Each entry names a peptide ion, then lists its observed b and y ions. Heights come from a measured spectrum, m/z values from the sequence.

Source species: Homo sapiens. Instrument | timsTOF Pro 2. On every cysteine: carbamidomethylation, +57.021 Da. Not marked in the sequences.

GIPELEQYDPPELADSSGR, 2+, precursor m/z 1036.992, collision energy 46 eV
397.208/48.34 [b4] | 510.292/32.23 [b5] | 521.231/38.33 [y5] | 592.269/46.66 [y6] | 639.335/42.77 [b6] | 705.353/33.89 [y7] | 767.393/76.12 [b7] | 930.457/43.33 [b8]
931.448/43.90 [y9] | 1028.501/100.00 [y10] | 1045.484/41.67 [b9] | 1143.528/13.33 [y11] | 1306.591/28.88 [y12] | 1434.650/6.67 [y13] | 1552.753/29.44 [b14] | 1563.692/15.55 [y14]
1676.776/32.23 [y15]

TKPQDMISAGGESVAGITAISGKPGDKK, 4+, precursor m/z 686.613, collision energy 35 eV
275.208/42.16 [y2] | 408.732/12.05 [y8++] | 447.256/36.94 [y4] | 451.226/36.13 [b8++] | 515.255/15.66 [b10++] | 544.309/27.71 [y5] | 551.317/50.20 [y11++] | 570.288/22.49 [b5]
608.287/49.00 [b12++] | 636.370/38.55 [y13++] | 671.888/100.00 [y14++] | 672.404/23.69 [y6] | 701.329/22.49 [b6] | 721.422/39.77 [y15++] | 729.425/46.58 [y7] | 764.938/29.32 [y16++]
814.413/40.16 [b7] | 816.457/28.91 [y8] | 829.460/30.93 [y17++] | 857.970/16.06 [y18++] | 886.481/56.20 [y19++] | 901.445/19.68 [b8] | 922.000/20.08 [y20++] | 929.541/14.86 [y9]
965.516/29.71 [y21++] | 972.482/35.74 [b9] | 1000.579/21.69 [y10] | 1029.503/23.29 [b10] | 1086.525/14.45 [b11] | 1101.626/9.64 [y11]

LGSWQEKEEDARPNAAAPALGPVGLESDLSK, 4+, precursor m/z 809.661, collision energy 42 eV
234.145/27.64 [y2] | 258.145/25.63 [b3] | 347.229/24.88 [y3] | 462.256/21.36 [y4] | 474.256/2.51 [y9++] | 522.782/20.10 [y10++] | 549.288/37.18 [y5] | 551.293/18.85 [y11++]
572.283/14.32 [b5] | 607.835/25.88 [y12++] | 678.330/36.94 [y6] | 691.880/22.61 [y14++] | 701.325/20.85 [b6] | 715.339/19.59 [b12++] | 727.398/15.08 [y15++] | 791.415/30.91 [y7]
820.887/43.21 [b14++] | 829.420/6.03 [b7] | 848.436/86.67 [y8] | 856.405/12.31 [b15++] | 891.924/17.59 [b16++] | 927.442/100.00 [b17++] | 947.504/38.70 [y9] | 958.463/18.85 [b8]
975.969/29.91 [b18++] | 1011.487/81.40 [b19++] | 1017.553/17.33 [y21++] | 1044.557/21.61 [y10] | 1068.029/32.67 [b20++] | 1087.505/9.30 [b9] | 1096.540/39.45 [b21++] | 1101.579/42.21 [y11]
1202.532/12.82 [b10] | 1214.663/10.30 [y12] | 1640.766/2.26 [b14]

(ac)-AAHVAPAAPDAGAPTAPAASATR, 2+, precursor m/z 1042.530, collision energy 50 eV
505.273/69.63 [y5] | 576.310/69.63 [y6] | 731.383/100.00 [b8] | 828.436/28.44 [b9] | 1071.522/38.23 [b12] | 1142.559/84.33 [b13] | 1508.749/8.83 [b17]

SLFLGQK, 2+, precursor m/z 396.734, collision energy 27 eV
275.171/4.67 [y2] | 332.193/17.81 [y3] | 348.192/3.20 [b3] | 445.277/33.11 [y4] | 518.297/2.79 [b5] | 592.345/100.00 [y5] | 705.429/6.23 [y6]